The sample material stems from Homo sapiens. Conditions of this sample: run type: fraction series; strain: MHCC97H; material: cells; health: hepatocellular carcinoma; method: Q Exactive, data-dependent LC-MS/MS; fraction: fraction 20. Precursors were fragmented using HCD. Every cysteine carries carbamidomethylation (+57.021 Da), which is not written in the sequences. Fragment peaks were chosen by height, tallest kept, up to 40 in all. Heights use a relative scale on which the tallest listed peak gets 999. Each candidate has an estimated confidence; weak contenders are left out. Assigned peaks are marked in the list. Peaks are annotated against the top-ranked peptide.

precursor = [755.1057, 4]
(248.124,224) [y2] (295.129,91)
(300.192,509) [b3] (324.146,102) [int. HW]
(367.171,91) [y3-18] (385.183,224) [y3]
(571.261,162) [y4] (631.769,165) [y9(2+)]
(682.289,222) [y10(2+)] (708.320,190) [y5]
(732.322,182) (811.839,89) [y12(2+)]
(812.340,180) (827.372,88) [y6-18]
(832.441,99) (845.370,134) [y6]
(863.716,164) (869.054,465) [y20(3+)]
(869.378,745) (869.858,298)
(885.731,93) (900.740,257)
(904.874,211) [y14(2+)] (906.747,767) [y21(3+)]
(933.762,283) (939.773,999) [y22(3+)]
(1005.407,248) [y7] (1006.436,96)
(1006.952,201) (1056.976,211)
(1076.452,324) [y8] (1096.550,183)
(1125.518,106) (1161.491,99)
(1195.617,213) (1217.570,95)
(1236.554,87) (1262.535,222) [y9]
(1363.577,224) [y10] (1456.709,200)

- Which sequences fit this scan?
  1. SLVLQRPQTWADCVTWACHHWHTQ, probability 99%

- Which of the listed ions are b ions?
  b3.

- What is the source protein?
  Ubiquitin-like modifier-activating enzyme 1 (UBA1, P22314), residues 694 to 717.